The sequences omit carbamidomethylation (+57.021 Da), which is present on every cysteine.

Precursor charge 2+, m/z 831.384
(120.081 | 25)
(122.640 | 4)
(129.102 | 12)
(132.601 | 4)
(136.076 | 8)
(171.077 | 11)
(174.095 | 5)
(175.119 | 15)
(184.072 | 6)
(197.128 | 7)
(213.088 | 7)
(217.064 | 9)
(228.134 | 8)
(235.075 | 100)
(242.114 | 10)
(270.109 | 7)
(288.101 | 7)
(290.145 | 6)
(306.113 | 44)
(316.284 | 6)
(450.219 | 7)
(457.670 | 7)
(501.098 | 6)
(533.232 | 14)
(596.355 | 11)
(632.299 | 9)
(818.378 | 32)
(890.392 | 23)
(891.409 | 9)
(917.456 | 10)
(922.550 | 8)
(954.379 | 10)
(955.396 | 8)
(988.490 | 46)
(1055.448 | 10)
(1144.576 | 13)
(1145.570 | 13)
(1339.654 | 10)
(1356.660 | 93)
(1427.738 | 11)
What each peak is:
175.12: y1 +R
290.15: y2 +D
533.23: y4 +NE
632.30: y5 +V
818.38: y6 +W
917.46: y7 +V
988.49: y8 +A
1144.58: y10 +GV
1356.66: y12 +PD
235.08: b2 +M[Oxidation]S
306.11: b3 +A
450.22: y7-H2O^2
171.08: b2-CH4SO
217.06: b2-H2O
242.11: b3-CH4SO
288.10: b3-H2O
213.09: internal PD
228.13: internal GVA
270.11: internal PDG
1145.57: y10 iso1
What it could be: {"M[Oxidation]SAPDGVAVWVNEDR": "99%"}
Mods: oxidation on M1
Molecular formula: C70H108N20O25S
Explained intensity: 71%
Cleavages seen: 10 of 14
Measured neutral mass: 1660.753 Da

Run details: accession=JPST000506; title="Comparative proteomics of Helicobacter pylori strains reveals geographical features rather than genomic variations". Cleaved with trypsin.